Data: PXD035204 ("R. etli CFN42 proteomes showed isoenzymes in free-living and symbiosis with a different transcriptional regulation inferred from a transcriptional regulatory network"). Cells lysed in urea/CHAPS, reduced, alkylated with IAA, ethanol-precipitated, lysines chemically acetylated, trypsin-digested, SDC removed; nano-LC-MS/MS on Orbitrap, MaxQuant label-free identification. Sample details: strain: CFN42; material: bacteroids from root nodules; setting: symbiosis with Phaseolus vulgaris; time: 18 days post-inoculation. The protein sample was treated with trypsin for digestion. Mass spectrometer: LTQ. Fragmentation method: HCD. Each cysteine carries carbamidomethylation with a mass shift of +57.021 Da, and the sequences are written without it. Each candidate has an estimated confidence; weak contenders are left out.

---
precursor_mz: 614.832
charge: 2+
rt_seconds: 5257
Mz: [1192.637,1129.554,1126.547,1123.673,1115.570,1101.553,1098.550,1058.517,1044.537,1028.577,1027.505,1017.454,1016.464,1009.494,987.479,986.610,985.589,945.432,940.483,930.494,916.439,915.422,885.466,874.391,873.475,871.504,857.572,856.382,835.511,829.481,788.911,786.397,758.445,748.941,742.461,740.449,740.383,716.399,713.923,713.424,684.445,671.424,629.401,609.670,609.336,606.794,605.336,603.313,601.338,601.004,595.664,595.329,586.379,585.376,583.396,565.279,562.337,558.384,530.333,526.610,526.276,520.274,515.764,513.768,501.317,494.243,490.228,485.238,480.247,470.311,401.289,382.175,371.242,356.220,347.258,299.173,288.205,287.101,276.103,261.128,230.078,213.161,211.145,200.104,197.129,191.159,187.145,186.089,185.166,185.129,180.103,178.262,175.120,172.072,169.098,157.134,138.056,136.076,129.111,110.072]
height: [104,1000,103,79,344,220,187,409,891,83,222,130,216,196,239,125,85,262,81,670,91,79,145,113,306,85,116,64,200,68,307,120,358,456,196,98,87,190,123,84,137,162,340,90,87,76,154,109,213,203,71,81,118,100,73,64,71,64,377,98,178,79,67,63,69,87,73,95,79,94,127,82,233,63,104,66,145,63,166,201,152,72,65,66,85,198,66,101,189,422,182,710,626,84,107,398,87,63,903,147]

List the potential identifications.
- LANGDEVEIIR (confidence 0.99)

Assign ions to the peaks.
157.134  a2
175.120  y1
185.129  b2
287.101  int NGD
288.205  y2
299.173  b3
356.220  int EII
401.289  y3
513.768  y9-H2O²⁺
530.333  y4
629.401  y5
758.445  y6
873.475  y7
930.494  y8
1027.505  y9-NH3
1044.537  y9
1098.550  y10-NH3
1115.570  y10

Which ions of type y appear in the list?
y1, y2, y3, y4, y5, y6, y7, y8, y9 and y10.